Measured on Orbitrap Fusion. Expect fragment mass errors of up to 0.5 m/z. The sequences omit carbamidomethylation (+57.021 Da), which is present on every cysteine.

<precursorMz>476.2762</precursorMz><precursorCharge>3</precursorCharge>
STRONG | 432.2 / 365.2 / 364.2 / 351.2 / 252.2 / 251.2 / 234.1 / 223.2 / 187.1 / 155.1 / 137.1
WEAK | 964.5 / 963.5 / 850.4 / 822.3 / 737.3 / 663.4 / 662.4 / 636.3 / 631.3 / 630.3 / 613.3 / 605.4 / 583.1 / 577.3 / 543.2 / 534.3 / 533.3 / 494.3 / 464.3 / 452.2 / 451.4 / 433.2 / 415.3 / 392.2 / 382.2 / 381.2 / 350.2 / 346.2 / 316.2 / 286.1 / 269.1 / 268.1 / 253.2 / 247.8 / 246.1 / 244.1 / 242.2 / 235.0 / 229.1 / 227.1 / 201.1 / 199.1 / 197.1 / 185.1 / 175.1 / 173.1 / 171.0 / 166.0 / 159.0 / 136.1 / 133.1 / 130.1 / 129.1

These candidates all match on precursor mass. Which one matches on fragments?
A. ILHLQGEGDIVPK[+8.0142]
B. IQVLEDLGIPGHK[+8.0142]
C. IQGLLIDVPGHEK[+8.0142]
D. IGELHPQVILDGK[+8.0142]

Answer: A

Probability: 99%
Fragment ions:
- y1, 155.1
- y2, 252.2
- y3, 351.2
- y4, 464.3
- y6, 636.3
- y8, 822.3
- b2, 227.1
- b3, 364.2
- b5, 605.4
- b6, 662.4
- b9, 963.5
- y1-H2O, 137.1
- y2-H2O, 234.1
- b3-H2O, 346.2
- a2, 199.1
- b3 isotope, 365.2
- b9 isotope, 964.5